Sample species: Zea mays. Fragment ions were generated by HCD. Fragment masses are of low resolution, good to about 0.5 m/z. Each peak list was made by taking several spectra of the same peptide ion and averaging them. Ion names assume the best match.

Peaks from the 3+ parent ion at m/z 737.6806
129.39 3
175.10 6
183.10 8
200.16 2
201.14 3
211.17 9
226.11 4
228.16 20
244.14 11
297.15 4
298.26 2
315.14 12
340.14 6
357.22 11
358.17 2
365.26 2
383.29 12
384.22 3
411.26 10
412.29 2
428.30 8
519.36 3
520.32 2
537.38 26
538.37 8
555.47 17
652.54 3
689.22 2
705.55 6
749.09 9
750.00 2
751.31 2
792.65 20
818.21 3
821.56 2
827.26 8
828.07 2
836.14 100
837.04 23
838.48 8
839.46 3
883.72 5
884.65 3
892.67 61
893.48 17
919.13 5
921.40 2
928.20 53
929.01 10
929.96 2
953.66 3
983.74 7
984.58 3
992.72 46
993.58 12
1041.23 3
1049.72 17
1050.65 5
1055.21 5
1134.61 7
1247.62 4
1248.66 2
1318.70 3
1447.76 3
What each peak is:
175.10	y1
200.16	a2
211.17	b2-NH3
228.16	b2
340.14	b3-NH3
357.22	b3
358.17	b3 isotope
411.26	b4-NH3
412.29	b4-NH3 isotope
428.30	b4
519.36	y4-H2O
537.38	y4
538.37	y4 isotope
555.47	y9++
705.55	y12++
749.09	y13++
751.31	y6
792.65	y14++
836.14	y15++
838.48	y7
839.46	y7 isotope
892.67	y16++
919.13	y17-H2O++
928.20	y17++
992.72	y18++
1049.72	y19++
Sequence: LNEAISSSNADRDSVDQSFR
Probability: 99%
Mods: none; Bond coverage: 13 of 19